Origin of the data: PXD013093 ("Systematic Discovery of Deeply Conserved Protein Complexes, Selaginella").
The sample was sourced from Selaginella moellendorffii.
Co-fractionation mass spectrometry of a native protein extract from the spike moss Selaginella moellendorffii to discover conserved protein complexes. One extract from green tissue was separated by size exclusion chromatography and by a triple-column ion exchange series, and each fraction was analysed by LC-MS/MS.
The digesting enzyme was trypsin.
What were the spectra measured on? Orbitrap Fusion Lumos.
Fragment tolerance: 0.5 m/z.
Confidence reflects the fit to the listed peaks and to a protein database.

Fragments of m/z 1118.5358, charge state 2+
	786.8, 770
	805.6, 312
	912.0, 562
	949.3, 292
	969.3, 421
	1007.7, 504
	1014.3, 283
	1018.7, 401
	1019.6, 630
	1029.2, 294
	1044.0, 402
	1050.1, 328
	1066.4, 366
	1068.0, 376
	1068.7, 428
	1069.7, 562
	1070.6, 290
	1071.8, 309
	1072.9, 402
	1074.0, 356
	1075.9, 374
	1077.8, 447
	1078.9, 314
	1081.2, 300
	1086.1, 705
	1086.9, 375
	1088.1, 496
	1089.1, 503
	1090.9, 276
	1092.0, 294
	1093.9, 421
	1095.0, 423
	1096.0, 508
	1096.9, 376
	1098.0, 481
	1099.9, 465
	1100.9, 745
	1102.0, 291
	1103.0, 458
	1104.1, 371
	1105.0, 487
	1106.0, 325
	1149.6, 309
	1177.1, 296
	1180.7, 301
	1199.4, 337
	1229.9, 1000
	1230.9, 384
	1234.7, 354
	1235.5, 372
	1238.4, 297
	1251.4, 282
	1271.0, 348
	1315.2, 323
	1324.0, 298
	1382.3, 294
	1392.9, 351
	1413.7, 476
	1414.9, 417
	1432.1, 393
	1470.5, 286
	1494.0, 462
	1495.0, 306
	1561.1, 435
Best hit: AAAMAFLDDTPEVVTDDVDIK
Confidence: 60%
Other possibilities: nothing close
Precursor neutral mass: 2235.057 Da
Labelled peaks:
1229.9 y11
1007.7 b10
1561.1 y14
1432.1 b14
1230.9 y11 iso1
805.6 y7